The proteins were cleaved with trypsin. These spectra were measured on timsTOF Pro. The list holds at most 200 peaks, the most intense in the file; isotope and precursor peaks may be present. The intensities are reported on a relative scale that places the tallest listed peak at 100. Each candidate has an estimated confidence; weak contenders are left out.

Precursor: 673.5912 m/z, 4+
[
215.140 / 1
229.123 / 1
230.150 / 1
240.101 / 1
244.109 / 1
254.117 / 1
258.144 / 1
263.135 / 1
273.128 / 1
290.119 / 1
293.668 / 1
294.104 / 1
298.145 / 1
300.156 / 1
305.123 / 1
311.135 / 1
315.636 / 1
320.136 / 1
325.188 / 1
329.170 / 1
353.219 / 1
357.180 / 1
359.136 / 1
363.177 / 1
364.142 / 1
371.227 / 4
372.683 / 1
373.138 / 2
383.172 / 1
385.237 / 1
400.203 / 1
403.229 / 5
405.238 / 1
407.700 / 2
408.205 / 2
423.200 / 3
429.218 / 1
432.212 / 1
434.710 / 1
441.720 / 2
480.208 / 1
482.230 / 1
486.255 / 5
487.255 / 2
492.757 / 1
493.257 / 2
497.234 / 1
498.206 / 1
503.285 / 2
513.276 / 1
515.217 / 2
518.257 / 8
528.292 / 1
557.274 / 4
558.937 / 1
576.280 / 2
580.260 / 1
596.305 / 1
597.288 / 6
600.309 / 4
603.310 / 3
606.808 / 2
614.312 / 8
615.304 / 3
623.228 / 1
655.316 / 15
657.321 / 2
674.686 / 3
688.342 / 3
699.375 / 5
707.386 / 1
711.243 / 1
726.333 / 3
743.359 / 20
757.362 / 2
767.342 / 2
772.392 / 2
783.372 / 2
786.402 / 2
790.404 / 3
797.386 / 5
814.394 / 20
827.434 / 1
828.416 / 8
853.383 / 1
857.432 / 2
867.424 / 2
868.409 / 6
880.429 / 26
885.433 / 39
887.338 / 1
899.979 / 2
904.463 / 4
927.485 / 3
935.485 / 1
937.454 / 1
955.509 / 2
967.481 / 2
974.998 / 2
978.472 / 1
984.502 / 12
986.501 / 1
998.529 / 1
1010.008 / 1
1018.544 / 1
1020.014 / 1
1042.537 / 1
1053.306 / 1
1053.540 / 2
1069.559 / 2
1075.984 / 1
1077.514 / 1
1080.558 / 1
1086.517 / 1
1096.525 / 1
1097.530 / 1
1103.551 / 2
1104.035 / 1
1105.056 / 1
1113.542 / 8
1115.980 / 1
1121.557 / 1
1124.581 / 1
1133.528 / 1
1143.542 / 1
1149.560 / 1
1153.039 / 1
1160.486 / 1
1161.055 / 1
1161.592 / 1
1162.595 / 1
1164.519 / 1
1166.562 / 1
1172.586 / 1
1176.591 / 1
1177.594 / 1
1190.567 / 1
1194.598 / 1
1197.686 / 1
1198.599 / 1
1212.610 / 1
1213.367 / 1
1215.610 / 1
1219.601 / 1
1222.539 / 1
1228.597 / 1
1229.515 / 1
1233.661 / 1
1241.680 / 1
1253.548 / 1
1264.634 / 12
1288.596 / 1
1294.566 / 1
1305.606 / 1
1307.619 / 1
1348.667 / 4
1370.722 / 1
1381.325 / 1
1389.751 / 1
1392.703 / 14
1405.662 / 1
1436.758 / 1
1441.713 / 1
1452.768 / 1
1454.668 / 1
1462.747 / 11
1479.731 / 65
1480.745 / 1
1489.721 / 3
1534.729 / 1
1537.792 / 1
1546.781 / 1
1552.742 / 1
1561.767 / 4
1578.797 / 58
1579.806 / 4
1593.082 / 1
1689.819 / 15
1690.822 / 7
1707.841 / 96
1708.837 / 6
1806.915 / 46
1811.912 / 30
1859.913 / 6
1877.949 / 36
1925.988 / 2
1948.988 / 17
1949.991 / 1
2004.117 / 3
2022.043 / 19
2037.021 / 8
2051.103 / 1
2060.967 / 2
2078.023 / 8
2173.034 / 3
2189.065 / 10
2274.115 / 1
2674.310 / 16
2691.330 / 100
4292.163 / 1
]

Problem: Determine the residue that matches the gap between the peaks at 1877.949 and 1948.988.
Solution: The step is 71.039; alanine (A) has residue mass 71.037 and matches it.

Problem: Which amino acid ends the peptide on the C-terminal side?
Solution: R (arginine).

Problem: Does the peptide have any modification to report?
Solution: None.

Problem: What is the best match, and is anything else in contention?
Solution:
  KEIDQEAAVEVSQLRDPQHDLDR (near certain)

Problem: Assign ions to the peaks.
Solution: a2 230.15, b2 258.14, internal AVE 300.16, b3-H2O 353.22, b6-H2O++ 363.18, b3 371.23, internal DQE 373.14, y3 403.23, b7++ 407.70, b8-NH3++ 434.71, b4 486.26, b4 iso1 487.26, b9++ 492.76, internal QLRD 513.28, y4 518.26, b10++ 557.27, y9++ 576.28, b5-H2O 596.31, b5-NH3 597.29, b11++ 606.81, b5 614.31, y5 655.32, y11-NH3++ 688.34, b6-NH3 726.33, b6 743.36, y6 783.37, a7 786.40, b7 814.39, a8 857.43, b8-H2O 867.42, b8-NH3 868.41, y7 880.43, b8 885.43, b9-NH3 967.48, y17++ 975.00, b9 984.50, b18-H2O++ 1010.01, b10-NH3 1096.53, y19++ 1103.55, b10 1113.54, y20++ 1161.06, b11-H2O 1194.60, b11 1212.61, y10 1264.63, y11 1392.70, y12 1479.73, y12 iso1 1480.75, y13-NH3 1561.77, y13 1578.80, y13 iso1 1579.81, y14-H2O 1689.82, y14-H2O iso1 1690.82, y14 1707.84, y14 iso1 1708.84, y15 1806.92, b16 1811.91, y16-H2O 1859.91, y16 1877.95, y17 1948.99, y17 iso1 1949.99, b18 2037.02, y18 2078.02, y19-NH3 2189.07, parent 2691.33

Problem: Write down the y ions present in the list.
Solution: y3, y4, y5, y6, y7, y9, y10, y11, y12, y13, y14, y15, y16, y17, y18, y19 and y20.

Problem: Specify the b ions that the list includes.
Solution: b2, b3, b4, b5, b6, b7, b8, b9, b10, b11, b16 and b18.

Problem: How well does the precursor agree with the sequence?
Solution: That is an error of +3.6 ppm, since the calculated m/z is 673.5888.